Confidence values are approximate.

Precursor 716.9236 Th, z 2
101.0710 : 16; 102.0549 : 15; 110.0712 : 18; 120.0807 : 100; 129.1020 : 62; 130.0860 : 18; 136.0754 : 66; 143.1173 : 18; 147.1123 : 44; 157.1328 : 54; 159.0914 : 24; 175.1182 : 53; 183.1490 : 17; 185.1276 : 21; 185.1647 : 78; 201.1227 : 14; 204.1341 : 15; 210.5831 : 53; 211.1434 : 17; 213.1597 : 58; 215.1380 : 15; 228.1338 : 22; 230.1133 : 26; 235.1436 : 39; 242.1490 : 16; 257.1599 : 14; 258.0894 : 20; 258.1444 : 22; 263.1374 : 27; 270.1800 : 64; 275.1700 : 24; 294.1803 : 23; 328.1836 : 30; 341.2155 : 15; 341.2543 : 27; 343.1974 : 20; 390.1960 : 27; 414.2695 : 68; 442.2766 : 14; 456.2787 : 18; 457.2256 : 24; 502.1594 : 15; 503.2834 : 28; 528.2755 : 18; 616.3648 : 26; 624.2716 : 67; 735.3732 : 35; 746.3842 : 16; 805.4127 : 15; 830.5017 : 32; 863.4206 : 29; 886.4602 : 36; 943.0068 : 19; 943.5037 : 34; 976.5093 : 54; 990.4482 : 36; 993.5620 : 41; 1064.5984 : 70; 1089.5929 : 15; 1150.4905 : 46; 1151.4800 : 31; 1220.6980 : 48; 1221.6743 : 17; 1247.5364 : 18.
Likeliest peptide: VLGVAYTILLDQK
Reliability: 99%
Modifications: none
Elemental formula: C67H113N15O19
Theoretical neutral mass: 1431.8337 Da
Error: -0.7 ppm
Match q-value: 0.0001
Source protein: Proteasome 26S regulatory subunit (TGGT1_313410, S7W860)
Taxon: Toxoplasma gondii
Neutral mass: 1431.833 Da
Order taken from the database: V1-L2, T7-I8
Annotation: y1 147.1123, y2 275.1700, y3 390.1960, y4 503.2834, y5 616.3648, y7 830.5017, y8 993.5620, y9 1064.5984, y11 1220.6980, b2 213.1597, b3 270.1800, y1-H2O 129.1020, y1-NH3 130.0860, y2-H2O 257.1599, y2-NH3 258.1444, a2 185.1647, internal GVA 228.1338, internal LGVA 341.2155, immonium Q 101.0710, immonium Y 136.0754

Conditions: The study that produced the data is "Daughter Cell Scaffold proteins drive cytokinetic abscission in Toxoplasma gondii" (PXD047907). Biological source: Toxoplasma gondii GT1. The proteins underwent trypsin digestion. Acquisition instrument: Q Exactive.